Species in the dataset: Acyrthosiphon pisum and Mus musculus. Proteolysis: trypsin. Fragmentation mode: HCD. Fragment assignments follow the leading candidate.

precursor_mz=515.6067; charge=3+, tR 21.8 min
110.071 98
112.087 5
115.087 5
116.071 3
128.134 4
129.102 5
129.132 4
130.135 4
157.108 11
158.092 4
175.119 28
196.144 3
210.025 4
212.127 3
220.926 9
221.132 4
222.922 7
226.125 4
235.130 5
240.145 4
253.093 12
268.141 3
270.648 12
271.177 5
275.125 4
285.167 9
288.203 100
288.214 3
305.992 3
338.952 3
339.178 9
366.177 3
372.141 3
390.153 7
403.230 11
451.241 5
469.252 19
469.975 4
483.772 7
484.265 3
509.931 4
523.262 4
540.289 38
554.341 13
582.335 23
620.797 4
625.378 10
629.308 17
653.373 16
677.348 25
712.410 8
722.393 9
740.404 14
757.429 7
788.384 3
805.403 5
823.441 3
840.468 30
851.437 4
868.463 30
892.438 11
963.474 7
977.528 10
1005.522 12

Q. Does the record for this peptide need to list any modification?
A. No modifications to list.

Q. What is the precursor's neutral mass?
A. The value is 1543.798 Da, the product of (m/z − 1.00728) and 3.

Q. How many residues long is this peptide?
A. The peptide has 13 residues.

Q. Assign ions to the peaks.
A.
175.12  y1 +R
288.20  y2 +I
403.23  y3 +D
540.29  y4 +H
270.65  y4++
677.35  y5 +H
339.18  y5++
805.40  y6 +Q
892.44  y7 +S
963.47  y8 +A
285.17  b2 +RQ
469.25  b4 +PS
235.13  b4++
582.34  b5 +I
653.37  b6 +A
740.40  b7 +S
868.46  b8 +Q
1005.52  b9 +H
629.31  b11++ +HD
157.11  y1-H2O
158.09  y1-NH3
271.18  y2-NH3
523.26  y4-NH3
788.38  y6-NH3
268.14  b2-NH3
451.24  b4-H2O
226.13  b4-H2O++
722.39  b7-H2O
851.44  b8-NH3
620.80  b11-NH3++
554.34  a5
625.38  a6
712.41  a7
840.47  a8
977.53  a9
509.93  parent-NH3+++
253.09  internal HD
275.13  internal HH
366.18  internal HDI
390.15  internal HHD
110.07  H immonium
112.09  R-NH3 immonium

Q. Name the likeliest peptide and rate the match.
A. RQPSIASQHHDIR
Probability: 0.99